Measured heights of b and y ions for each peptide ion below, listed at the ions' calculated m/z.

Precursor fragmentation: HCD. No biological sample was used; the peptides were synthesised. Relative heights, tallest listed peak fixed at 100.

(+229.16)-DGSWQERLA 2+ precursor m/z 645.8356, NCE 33
• 203.1390 19 <y2>
• 345.1971 86 <b1>
• 359.2401 41 <y3>
• 402.2186 11 <b2>
• 488.2827 8 <y4>
• 489.2506 44 <b3>
• 544.7698 100 <b7++>
• 601.3118 15 <b8++>
• 675.3300 44 <b4>
• 802.4206 11 <y6>
• 803.3885 48 <b5>
• 932.4312 25 <b6>
• 946.4741 80 <y8>

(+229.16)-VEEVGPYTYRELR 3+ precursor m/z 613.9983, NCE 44
• 175.1190 70 <y1>
• 287.1770 1 <y4++>
• 288.2030 67 <y2>
• 329.2386 31 <b1>
• 368.7086 4 <y5++>
• 417.2456 12 <y3>
• 458.2812 58 <b2>
• 549.2905 5 <y8++>
• 573.3467 1 <y4>
• 577.8013 8 <y9++>
• 587.3238 100 <b3>
• 627.3355 6 <y10++>
• 686.3922 20 <b4>
• 691.8568 4 <y11++>
• 712.3746 5 <b10++>
• 736.4100 1 <y5>
• 743.4137 51 <b5>
• 756.3781 5 <y12++>
• 776.8959 1 <b11++>
• 833.4379 3 <b12++>
• 837.4577 3 <y6>
• 1000.5211 2 <y7>
• 1003.5298 2 <b7>
• 1097.5739 3 <y8>
• 1154.5953 3 <y9>

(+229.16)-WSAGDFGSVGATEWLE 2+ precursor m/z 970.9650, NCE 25
• 148.0604 11 <y1>
• 261.1445 51 <y2>
• 416.2495 19 <b1>
• 447.2238 65 <y3>
• 503.2816 7 <b2>
• 574.3187 9 <b3>
• 576.2664 9 <y4>
• 677.3141 11 <y5>
• 746.3671 36 <b5>
• 748.3512 10 <y6>
• 805.3727 15 <y7>
• 893.4355 32 <b6>
• 904.4411 12 <y8>
• 950.4570 21 <b7>
• 1037.4890 52 <b8>
• 1136.5574 100 <b9>
• 1193.5789 19 <b10>
• 1264.6160 63 <b11>
• 1365.6637 20 <b12>
• 1494.7063 56 <b13>

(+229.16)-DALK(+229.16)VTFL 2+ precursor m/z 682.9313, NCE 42
• 132.1019 1 <y1>
• 279.1703 8 <y2>
• 345.1971 89 <b1>
• 416.2343 85 <b2>
• 443.7917 100 <b4++>
• 493.3260 58 <b5++>
• 529.3184 71 <b3>
• 543.8498 57 <b6++>
• 617.3840 13 <b7++>
• 836.5443 15 <y5>
• 886.5762 9 <b4>
• 949.6284 7 <y6>
• 1020.6655 10 <y7>

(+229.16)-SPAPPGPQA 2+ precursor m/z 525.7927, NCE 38
• 218.1135 4 <y2>
• 315.1663 19 <y3>
• 317.2022 15 <b1>
• 372.1878 2 <y4>
• 414.2550 2 <b2>
• 469.2405 9 <y5>
• 485.2921 100 <b3>
• 566.2933 16 <y6>
• 582.3448 7 <b4>
• 736.4191 46 <b6>

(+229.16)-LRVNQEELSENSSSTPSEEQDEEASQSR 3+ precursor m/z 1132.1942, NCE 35
• 175.1190 6 <y1>
• 262.1510 7 <y2>
• 343.2543 2 <b1>
• 356.7370 1 <b4++>
• 390.2096 6 <y3>
• 420.7663 2 <b5++>
• 477.2416 13 <y4>
• 485.2876 8 <b6++>
• 499.3554 3 <b2>
• 548.2787 21 <y5>
• 549.8089 30 <b7++>
• 598.4238 2 <b3>
• 606.3509 19 <b8++>
• 649.8669 16 <b9++>
• 677.3213 17 <y6>
• 712.4667 3 <b4>
• 714.3882 26 <b10++>
• 746.3134 23 <y13++>
• 771.4097 36 <b11++>
• 796.8372 3 <y14++>
• 806.3639 38 <y7>
• 814.9257 21 <b12++>
• 858.4417 14 <b13++>
• 901.9577 12 <b14++>
• 921.3908 22 <y8>
• 952.4816 12 <b15++>
• 969.5679 9 <b6>
• 1044.5239 3 <b17++>
• 1049.4495 21 <y9>
• 1098.6105 23 <b7>
• 1109.0453 3 <b18++>
• 1173.5665 2 <b19++>
• 1178.4919 27 <y10>
• 1211.6946 13 <b8>
• 1237.5958 2 <b20++>
• 1295.1094 2 <b21++>
• 1298.7266 7 <b9>
• 1307.5345 13 <y11>
• 1359.6306 1 <b22++>
• 1394.5667 21 <y12>
• 1424.1519 2 <b23++>
• 1427.7692 13 <b10>
• 1491.6194 100 <y13>
• 1541.8121 9 <b11>
• 1592.6671 10 <y14>
• 1610.7318 2 <b27++>
• 1628.8441 3 <b12>
• 1679.6991 10 <y15>
• 1715.8761 4 <b13>
• 1766.7311 5 <y16>
• 1802.9082 2 <b14>
• 1853.7632 3 <y17>
• 1903.9558 5 <b15>
• 1967.8060 3 <y18>

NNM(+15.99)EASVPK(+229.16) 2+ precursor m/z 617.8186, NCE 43
• 229.0931 10 <b2>
• 376.1285 6 <b3>
• 376.2757 15 <y1>
• 473.3285 100 <y2>
• 505.1711 2 <b4>
• 572.3969 6 <y3>
• 659.4290 10 <y4>
• 730.4661 7 <y5>
• 859.5087 3 <y6>

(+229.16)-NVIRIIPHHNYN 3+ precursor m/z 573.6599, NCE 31
• 133.0608 12 <y1>
• 296.1241 7 <y2>
• 356.7370 7 <b4++>
• 410.1670 4 <y3>
• 413.2790 4 <b5++>
• 443.2816 6 <b2>
• 469.8211 21 <b6++>
• 518.3475 7 <b7++>
• 547.2260 12 <y4>
• 586.8769 100 <b8++>
• 655.4064 23 <b9++>
• 712.4278 10 <b10++>
• 781.3376 4 <y6>
• 793.9595 1 <b11++>
• 938.6348 2 <b6>
• 1172.7466 3 <b8>

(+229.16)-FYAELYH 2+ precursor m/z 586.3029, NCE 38
• 156.0768 100 <y1>
• 319.1401 16 <y2>
• 377.2386 13 <b1>
• 432.2242 2 <y3>
• 540.3019 14 <b2>
• 611.3391 22 <b3>
• 740.3817 92 <b4>
• 853.4657 36 <b5>
• 1016.5291 6 <b6>